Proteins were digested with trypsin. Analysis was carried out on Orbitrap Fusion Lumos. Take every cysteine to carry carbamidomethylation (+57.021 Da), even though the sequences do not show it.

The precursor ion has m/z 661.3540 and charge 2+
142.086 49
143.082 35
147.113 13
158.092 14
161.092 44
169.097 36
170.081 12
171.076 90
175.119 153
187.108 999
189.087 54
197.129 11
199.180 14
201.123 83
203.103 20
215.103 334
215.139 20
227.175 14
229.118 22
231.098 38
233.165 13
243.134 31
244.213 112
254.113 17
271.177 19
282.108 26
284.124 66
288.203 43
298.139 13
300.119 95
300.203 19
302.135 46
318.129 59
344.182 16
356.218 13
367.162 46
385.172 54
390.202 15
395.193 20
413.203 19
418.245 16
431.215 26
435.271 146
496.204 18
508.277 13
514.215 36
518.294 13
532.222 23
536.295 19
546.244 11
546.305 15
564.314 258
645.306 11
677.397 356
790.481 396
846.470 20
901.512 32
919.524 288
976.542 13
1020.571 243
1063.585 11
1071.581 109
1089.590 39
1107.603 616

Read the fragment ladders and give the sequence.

The precursor ion at m/z 661.3540 carries charge 2+, so its neutral mass is 1320.693 Da.

Start at 19.018 (water plus a proton) and follow the y series from the C-terminus:
y1 175.119: +156.101 = R
y2 288.203: +113.084 = L/I
y3 435.271: +147.068 = F
y4 564.314: +129.043 = E
y5 677.397: +113.083 = L/I
y6 790.481: +113.084 = L/I
y7 919.524: +129.043 = E
y8 1020.571: +101.047 = T
y9 1107.603: +87.032 = S
What remains between the final y ion and the whole peptide (MH+)? 214.10 = maybe D + V; order not shown

b ladder, starting at 1.007 for a proton, read from the N-terminus:
b2 215.103: +214.096 = maybe D + V; order not shown
b3 302.135: +87.032 = S
b5 532.222: +230.087 = maybe E + T; order not shown
b6 645.306: +113.084 = L/I

What the steps support is <214.096>STELLEFLR; they leave the rest open. I and L are not distinguished.

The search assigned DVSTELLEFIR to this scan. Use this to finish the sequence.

Gap 214.096 -> DV (214.095)
Whole peptide: calculated 1320.693 Da, measured 1320.693.

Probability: 0.99
What each peak is: y1-NH3 at 158.092 | int(ST-CO) at 161.092 | int(ST-H2O) at 171.076 | y1 at 175.119 | a2 at 187.108 | int(ST) at 189.087 | int(LL-CO) at 199.180 | int(TE-CO) at 203.103 | b2 at 215.103 | int(EL-CO) at 215.139 | int(LL) at 227.175 | int(TE) at 231.098 | int(EL) at 243.134 | y2-NH3 at 271.177 | b3-H2O at 284.124 | y2 at 288.203 | int(STE-H2O) at 300.119 | b3 at 302.135 | int(STE) at 318.129 | int(TEL) at 344.182 | int(ELL) at 356.218 | b4-H2O at 385.172 | int(LEF) at 390.202 | y3-NH3 at 418.245 | int(STEL) at 431.215 | y3 at 435.271 | b5-H2O at 514.215 | b5 at 532.222 | y4-H2O at 546.305 | y4 at 564.314 | b6 at 645.306 | y5 at 677.397 | y6 at 790.481 | y7-H2O at 901.512 | y7 at 919.524 | y8 at 1020.571 | y9-H2O at 1089.590 | y9 at 1107.603